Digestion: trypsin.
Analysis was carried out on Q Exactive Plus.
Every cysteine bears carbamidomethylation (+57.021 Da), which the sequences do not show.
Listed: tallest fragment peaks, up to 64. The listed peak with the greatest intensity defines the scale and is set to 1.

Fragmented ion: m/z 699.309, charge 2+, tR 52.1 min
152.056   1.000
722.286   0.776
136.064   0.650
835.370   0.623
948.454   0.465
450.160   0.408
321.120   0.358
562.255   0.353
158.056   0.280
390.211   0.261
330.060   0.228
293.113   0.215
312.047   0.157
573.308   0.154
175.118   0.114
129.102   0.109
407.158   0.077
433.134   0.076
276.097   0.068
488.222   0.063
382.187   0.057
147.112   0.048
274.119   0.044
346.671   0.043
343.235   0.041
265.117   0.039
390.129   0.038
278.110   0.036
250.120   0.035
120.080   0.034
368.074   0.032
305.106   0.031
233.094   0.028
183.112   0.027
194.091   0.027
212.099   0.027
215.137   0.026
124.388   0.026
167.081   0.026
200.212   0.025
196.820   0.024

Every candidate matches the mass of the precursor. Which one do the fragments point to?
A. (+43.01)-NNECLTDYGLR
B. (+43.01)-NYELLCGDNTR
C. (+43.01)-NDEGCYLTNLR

The answer is (+43.01)-NYELLCGDNTR, option B. b and y ions matched in the spectrum: 2 for A, 9 for B and 2 for C.

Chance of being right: 90%
Identified fragments: b_1 = 158.056, y_1 = 175.118, int YE-CO = 265.117, int LC = 274.119, int YE = 293.113, b_2 = 321.120, y_3 = 390.211, b_3-NH3 = 433.134, b_3 = 450.160, y_5 = 562.255, y_6 = 722.286, y_7 = 835.370, y_8 = 948.454